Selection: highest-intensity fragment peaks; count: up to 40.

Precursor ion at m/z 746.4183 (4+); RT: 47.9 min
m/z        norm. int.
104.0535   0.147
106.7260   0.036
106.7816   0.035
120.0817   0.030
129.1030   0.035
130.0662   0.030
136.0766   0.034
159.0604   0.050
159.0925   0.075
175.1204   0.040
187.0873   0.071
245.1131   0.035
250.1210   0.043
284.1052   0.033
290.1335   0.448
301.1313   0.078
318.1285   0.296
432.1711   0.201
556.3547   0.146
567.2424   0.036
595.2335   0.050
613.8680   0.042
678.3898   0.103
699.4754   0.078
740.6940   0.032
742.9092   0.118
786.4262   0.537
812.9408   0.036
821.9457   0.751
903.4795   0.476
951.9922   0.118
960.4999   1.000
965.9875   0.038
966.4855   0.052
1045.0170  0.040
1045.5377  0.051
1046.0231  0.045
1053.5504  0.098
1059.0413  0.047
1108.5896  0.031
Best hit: VLTQNVLPQAALTAAQQQADALLSKFKD
Estimated confidence: tentative, 60%
Alternative assignments: none found
Interpreted peaks: y2-NH3 at 245.11 | F immonium at 120.08

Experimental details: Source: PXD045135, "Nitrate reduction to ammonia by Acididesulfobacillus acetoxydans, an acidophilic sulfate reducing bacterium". The sample originates from Acididesulfobacillus acetoxydans. The sample: strain: DSM 29876; material: cells; medium: anoxic basal medium with glycerol and yeast extract; time: mid-exponential phase; treatment: nitrate as electron acceptor (20 mM nitrate). The peptides come from proteins digested with trypsin. The instrument was Orbitrap Exploris 480, and the fragmentation method was HCD.